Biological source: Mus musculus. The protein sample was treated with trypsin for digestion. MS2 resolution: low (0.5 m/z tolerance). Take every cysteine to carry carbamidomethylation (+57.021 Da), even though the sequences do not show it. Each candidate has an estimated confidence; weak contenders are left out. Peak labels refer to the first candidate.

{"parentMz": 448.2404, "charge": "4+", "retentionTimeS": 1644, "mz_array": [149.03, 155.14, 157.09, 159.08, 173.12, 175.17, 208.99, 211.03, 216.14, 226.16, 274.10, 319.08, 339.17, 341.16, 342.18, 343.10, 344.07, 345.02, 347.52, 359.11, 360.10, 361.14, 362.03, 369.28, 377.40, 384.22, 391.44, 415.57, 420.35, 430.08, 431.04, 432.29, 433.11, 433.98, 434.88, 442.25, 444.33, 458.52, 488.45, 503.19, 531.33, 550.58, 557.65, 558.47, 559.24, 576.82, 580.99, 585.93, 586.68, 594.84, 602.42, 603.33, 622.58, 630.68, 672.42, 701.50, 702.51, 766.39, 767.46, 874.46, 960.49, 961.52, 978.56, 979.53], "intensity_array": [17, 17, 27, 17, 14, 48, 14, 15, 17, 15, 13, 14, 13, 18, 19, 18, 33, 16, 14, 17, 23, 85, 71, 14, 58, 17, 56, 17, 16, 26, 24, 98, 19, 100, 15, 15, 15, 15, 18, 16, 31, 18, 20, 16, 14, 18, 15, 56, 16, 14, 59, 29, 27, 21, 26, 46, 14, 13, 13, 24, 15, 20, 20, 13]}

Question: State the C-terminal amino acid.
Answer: Arginine, R.

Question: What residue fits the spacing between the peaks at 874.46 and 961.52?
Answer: The residue matching the gap of 87.06 is serine (S), residue mass 87.03.

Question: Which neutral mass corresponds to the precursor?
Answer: It is 1788.932 Da, since (m/z − 1.00728) × 4 gives that value.

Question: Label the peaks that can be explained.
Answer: 175.17 (y1); 274.10 (y2); 361.14 (y3); 432.29 (y4); 531.33 (y5); 602.42 (y6); 701.50 (y7); 415.57 (y8++); 672.42 (b6); 874.46 (b8); 961.52 (b9); 594.84 (b11++); 630.68 (b12++); 585.93 (b11-H2O++); 433.11 (y4 M+1); 603.33 (y6 M+1); 702.51 (y7 M+1)

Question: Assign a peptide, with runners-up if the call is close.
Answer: ALRSEDSDSKVAVASVR 0.99